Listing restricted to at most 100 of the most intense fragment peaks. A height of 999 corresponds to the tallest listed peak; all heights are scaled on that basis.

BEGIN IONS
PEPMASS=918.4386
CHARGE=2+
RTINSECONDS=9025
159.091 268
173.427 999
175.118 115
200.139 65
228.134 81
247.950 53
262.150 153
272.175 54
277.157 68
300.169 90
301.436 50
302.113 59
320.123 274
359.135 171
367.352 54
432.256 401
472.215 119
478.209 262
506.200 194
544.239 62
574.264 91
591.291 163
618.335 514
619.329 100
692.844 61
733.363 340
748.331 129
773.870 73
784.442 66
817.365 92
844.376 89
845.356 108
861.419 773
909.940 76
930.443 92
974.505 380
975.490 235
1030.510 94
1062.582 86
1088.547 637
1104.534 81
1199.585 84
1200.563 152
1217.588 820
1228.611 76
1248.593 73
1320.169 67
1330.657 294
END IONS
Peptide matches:
- FGDWLENIQDWGISR (prob. 50%)
- FGDWLENIQDWGLSR (prob. 50%)
Observed mass: 1834.863 Da
What each peak is for the leading candidate: immonium W (159.091); y1 (175.118); int(NI-CO) (200.139); int(NI) (228.134); y2 (262.150); int(WL-CO) (272.175); int(WL) (300.169); b3-H2O (302.113); b3 (320.123); int(GDW) (359.135); y4 (432.256); int(GDWL) (472.215); a4 (478.209); b4 (506.200); int(DWLE) (544.239); y5 (618.335); y6 (733.363); b6 (748.331); y7 (861.419); y8 (974.505); y9 (1088.547); y10-H2O (1199.585); y10-NH3 (1200.563); y10 (1217.588)

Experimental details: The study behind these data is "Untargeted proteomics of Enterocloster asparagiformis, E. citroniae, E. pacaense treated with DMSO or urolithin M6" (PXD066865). The sample: material: cell lysate; treatment: vehicle (DMSO); time: 4 h. Cleavage enzyme: trypsin. Spectrometer: Orbitrap Fusion.